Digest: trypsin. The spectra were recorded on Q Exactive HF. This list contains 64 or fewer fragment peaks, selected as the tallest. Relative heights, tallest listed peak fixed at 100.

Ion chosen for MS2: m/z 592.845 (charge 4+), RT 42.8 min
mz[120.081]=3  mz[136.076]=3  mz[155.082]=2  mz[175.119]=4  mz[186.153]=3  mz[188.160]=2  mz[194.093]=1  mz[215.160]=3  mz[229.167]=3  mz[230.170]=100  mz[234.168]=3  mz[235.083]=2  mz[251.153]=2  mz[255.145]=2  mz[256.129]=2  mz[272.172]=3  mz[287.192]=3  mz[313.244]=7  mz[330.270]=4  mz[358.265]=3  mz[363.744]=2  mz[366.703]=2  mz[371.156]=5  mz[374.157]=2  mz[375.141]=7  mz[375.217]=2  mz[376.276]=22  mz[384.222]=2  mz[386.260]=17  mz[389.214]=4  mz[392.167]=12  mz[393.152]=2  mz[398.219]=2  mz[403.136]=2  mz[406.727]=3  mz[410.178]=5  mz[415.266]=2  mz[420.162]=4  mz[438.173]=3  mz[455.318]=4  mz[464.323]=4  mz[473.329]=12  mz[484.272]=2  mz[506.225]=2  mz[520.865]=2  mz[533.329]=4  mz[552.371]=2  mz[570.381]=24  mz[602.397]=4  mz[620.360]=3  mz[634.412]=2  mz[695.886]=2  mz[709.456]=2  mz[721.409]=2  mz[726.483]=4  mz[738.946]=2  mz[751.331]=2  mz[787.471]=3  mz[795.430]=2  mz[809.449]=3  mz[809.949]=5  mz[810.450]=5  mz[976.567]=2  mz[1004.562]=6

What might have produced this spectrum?
EGNHK[+229.1629]PGTDYLK[+229.1629]PPK[+229.1629]
P(correct): 99%

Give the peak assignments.
  136.08 imm(Y)
  230.17 whole tag
  256.13 int PGT
  358.27 y1-H2O
  371.16 int PGTD
  376.28 y1
  389.21 b5-H2O++
  398.22 b5++
  410.18 a4
  420.16 b4-H2O
  438.17 b4
  455.32 y2-H2O
  464.32 y4++
  473.33 y2
  520.87 y5++
  552.37 y3-H2O
  570.38 y3
  602.40 y6++
  634.41 int YLK[+229.1629]
  738.95 y9++
  787.47 y10++
  795.43 b5

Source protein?
Arginase-1 (Arg1, Q61176), residues 309 to 323.

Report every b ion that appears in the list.
b4 and b5.